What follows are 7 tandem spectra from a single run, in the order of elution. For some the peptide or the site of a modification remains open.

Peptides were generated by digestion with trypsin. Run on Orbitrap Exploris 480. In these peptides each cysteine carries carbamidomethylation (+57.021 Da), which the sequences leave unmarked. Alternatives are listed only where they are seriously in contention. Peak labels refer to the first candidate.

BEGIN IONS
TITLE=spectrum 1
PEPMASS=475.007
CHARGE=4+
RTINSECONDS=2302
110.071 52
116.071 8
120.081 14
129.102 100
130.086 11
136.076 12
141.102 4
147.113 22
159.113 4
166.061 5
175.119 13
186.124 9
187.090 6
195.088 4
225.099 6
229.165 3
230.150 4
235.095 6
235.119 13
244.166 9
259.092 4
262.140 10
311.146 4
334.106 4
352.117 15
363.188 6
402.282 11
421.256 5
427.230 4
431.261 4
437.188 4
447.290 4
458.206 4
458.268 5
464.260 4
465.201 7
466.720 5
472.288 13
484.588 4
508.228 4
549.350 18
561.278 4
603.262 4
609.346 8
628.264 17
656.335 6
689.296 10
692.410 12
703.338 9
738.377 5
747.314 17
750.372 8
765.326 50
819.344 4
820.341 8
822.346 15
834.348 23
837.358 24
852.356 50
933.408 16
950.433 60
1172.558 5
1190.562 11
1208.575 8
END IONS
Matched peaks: 110.071 immonium H; 116.071 y2-17(2+); 230.150 b2; 464.260 b4; 561.278 y11(2+); 656.335 y6
Likeliest peptide: TKPHVNVGTIGHVDHGKT, probability 35%; or another sequence or form, probability 65%

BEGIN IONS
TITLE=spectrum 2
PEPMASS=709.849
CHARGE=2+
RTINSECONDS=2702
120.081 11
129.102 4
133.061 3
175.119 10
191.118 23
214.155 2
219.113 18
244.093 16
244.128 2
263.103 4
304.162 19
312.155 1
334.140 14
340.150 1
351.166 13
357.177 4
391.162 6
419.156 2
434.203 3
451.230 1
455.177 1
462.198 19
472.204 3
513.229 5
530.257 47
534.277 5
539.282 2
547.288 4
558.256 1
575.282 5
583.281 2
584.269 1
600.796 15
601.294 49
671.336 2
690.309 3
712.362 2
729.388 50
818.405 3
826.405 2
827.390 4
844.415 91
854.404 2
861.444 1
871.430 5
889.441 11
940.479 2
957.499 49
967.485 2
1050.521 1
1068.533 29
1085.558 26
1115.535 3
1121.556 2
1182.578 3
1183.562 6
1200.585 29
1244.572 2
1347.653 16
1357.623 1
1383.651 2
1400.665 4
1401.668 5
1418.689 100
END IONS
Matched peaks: 120.081 immonium F; 175.119 y1; 191.118 a2; 219.113 b2; 244.093 int. DQ; 244.128 int. DK; 263.103 int. FD; 304.162 y2; 334.140 b3; 357.177 int. DQI; 391.162 int. FDQ; 434.203 a4; 462.198 b4; 472.204 int. DQID; 513.229 y4-17; 530.257 y4; 534.277 y9-18(2+); 547.288 a5; 558.256 b5-17; 575.282 b5; 583.281 y5-18; 584.269 y5-17; 600.796 y10(2+); 601.294 y5; 690.309 b6; 712.362 y6-17; 729.388 y6; 818.405 b7; 826.405 y7-18; 827.390 y7-17; 844.415 y7; 861.444 a8; 871.430 b8-18; 889.441 b8; 940.479 y8-17; 957.499 y8; 1068.533 y9-17; 1085.558 y9; 1115.535 b10; 1182.578 y10-18; 1183.562 y10-17; 1200.585 y10; 1244.572 b11; 1347.653 y11; 1418.689 prec
Likeliest peptide: AFDQIDKAPEER, probability 99%
Matched intensity: 93%; Residues whose order the peaks leave open: P9-E10

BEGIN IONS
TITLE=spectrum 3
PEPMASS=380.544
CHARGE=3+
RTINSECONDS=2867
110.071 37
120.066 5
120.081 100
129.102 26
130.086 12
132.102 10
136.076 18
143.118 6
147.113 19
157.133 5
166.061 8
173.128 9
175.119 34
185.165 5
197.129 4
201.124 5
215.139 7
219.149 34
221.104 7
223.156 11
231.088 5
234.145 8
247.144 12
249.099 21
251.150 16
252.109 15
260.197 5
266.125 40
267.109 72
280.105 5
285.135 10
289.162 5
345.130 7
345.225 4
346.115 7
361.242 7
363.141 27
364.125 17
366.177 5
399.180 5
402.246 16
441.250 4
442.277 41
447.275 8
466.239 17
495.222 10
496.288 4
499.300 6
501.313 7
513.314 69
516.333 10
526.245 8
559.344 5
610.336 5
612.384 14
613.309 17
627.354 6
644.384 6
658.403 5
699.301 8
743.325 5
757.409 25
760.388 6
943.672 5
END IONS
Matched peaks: 110.071 immonium H; 175.119 y1; 223.156 a2; 251.150 b2; 289.162 y2; 366.177 b3; 402.246 y3; 501.313 y4
Likeliest peptide: HLDATTVLNR, probability 80%; or another sequence or form, probability 20%

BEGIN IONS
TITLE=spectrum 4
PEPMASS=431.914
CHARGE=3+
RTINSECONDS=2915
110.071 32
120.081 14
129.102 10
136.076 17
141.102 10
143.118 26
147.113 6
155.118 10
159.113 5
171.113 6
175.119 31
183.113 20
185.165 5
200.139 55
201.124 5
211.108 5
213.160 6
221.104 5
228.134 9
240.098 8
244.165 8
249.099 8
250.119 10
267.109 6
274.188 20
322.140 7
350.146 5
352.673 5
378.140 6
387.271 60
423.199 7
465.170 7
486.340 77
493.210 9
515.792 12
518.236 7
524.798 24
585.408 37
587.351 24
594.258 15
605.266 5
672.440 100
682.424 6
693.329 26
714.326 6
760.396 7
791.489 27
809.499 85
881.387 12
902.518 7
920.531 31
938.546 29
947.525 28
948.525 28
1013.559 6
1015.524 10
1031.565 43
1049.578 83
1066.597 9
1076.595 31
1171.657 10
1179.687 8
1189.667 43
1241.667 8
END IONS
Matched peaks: 110.071 immonium H; 175.119 y1; 185.165 int. VL-28; 200.139 a2; 211.108 b2-17; 213.160 int. VL; 228.134 b2; 249.099 int. EH-18; 267.109 int. EH; 274.188 y2; 387.271 y3; 486.340 y4; 524.798 y9-18(2+); 585.408 y5; 605.266 b5-17; 672.440 y6; 791.489 y7-18; 809.499 y7; 920.531 y8-18; 938.546 y8; 1049.578 y9-17; 1066.597 y9; 1179.687 y10
Likeliest peptide: NLQEHSVVLVR, probability 99%
Matched intensity: 59%; Residues whose order the peaks leave open: none

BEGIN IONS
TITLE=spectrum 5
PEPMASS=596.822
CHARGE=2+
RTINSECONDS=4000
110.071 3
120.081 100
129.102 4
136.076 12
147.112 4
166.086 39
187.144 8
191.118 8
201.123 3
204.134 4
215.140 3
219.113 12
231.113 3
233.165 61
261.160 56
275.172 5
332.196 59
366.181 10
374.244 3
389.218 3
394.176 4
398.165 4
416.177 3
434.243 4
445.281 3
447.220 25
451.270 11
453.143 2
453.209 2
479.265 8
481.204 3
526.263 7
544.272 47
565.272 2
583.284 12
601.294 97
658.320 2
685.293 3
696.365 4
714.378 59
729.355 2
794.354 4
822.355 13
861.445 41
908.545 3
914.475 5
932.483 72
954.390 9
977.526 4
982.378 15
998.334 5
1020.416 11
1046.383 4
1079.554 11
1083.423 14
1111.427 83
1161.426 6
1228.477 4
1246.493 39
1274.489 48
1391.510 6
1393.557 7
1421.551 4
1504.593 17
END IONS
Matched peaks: 120.081 immonium F; 129.102 y1-18; 147.112 y1; 191.118 int. FA-28; 204.134 y2; 219.113 int. FA; 233.165 a2; 261.160 b2; 275.172 y3; 332.196 b3; 366.181 int. FAF; 389.218 int. AFLG; 398.165 int. PN(+0.98)GAG; 447.220 y5; 451.270 a4; 479.265 b4; 544.272 y6; 601.294 y7; 714.378 y8; 861.445 b8; 932.483 y10; 1079.554 y11
Likeliest peptide: LFAFLGPN(+0.98)GAGK, probability 90%
Matched intensity: 62%; Residues whose order the peaks leave open: none

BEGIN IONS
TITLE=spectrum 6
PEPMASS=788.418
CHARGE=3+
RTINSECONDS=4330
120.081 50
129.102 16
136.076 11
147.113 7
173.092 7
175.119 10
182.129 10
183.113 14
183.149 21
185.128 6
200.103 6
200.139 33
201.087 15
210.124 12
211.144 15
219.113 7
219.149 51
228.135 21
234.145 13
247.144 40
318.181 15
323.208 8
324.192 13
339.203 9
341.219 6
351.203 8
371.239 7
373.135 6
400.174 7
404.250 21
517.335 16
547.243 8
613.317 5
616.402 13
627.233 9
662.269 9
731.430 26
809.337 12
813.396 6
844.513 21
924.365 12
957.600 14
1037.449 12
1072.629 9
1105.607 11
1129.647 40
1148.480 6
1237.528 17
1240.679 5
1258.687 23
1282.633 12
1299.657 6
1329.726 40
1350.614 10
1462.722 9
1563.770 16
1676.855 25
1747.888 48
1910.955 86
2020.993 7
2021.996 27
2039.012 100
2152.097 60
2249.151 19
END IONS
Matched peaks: 120.081 immonium F; 136.076 immonium Y; 175.119 y1; 183.149 a2; 185.128 int. AL; 211.144 b2; 339.203 int. PIQ; 1282.633 y10-17; 1299.657 y10; 1462.722 y11; 1563.770 y12; 1676.855 y13; 1747.888 y14; 1910.955 y15; 2020.993 y16-18; 2021.996 y16-17; 2039.012 y16; 2152.097 y17; 2249.151 y18
Likeliest peptide: LPIQYALTYPTRWPNPFER as its M+1 isotope, probability 99%
Matched intensity: 45%; Residues whose order the peaks leave open: P10-E18

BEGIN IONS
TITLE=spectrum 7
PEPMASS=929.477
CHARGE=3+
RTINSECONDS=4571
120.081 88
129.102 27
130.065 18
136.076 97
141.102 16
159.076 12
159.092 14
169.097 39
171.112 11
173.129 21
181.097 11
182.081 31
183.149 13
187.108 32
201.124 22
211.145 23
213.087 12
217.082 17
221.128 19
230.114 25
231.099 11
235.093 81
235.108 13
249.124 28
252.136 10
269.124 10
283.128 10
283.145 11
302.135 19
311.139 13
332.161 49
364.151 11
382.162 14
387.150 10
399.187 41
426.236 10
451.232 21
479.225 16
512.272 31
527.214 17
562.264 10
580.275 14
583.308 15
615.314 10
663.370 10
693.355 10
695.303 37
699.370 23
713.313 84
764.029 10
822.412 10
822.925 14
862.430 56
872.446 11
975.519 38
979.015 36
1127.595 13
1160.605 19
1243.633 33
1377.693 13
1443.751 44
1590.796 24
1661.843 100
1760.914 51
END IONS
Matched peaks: 120.081 immonium F; 136.076 immonium Y; 141.102 int. PA-28; 169.097 int. PA; 171.112 int. LG; 173.129 int. TV-28; 201.124 int. TV; 213.087 int. TE-18; 217.082 y2-18; 221.128 int. FT-28; 230.114 int. QT; 231.099 int. TE; 235.093 y2; 235.108 int. AY; 249.124 int. FT; 283.145 int. YF-28; 302.135 int. TEA; 311.139 int. YF; 332.161 int. PAY; 364.151 y3-18; 382.162 y3; 387.150 int. ADAE; 527.214 y4-18; 580.275 int. PAYFT; 695.303 y6-18; 699.370 b7; 713.313 y6; 862.430 b8; 872.446 b17-17(2+); 975.519 b9; 979.015 b19-18(2+); 1160.605 b11; 1243.633 b12-18; 1443.751 b14-18; 1590.796 b15; 1661.843 b16; 1760.914 b17
Likeliest peptide: LKADAEAYLGQTVTEAVITVPAYFTD, probability 90%
Matched intensity: 73%; Residues whose order the peaks leave open: L1-A7, G10-Q11, T12-E15, I18-V20, P21-Y23, T25-D26